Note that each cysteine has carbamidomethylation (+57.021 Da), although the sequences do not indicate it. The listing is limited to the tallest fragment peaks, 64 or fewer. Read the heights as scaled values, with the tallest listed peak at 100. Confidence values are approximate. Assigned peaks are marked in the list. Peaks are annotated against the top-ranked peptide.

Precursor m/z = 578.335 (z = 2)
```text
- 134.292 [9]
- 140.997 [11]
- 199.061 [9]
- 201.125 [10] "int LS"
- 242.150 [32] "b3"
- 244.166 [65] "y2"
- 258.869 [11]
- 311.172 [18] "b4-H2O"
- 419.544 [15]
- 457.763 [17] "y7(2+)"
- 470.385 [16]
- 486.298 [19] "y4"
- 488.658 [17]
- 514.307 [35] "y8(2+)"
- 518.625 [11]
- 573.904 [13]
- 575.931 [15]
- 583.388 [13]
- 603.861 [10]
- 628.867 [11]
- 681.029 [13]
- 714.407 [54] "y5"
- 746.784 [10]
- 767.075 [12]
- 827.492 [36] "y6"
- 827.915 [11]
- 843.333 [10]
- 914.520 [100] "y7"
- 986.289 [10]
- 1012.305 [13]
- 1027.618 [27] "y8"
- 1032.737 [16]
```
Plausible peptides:
1. GALSLK[Succinyl]EIPK | 90%
Modifications: succinylation on K6
Formula: C52H90N12O17
Share of listed intensity explained: 62%
Cleavages seen: 6 of 9
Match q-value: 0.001
Source protein: Dihydrolipoyl dehydrogenase, mitochondrial (LPD1, P09624)
Position in protein: 196-205
Organism: Saccharomyces cerevisiae
Residues the ladder does not order: G1-A2, E7-I8, P9-K10

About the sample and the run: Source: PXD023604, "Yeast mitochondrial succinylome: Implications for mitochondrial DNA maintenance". Derived from Saccharomyces cerevisiae. Recorded for this sample: material: mitochondria (mitoplasts); genotype: wild type; extract: anti-succinyllysine enrichment. The enzyme used for digestion was trypsin. Fragmentation: HCD; instrument: LTQ Orbitrap Elite.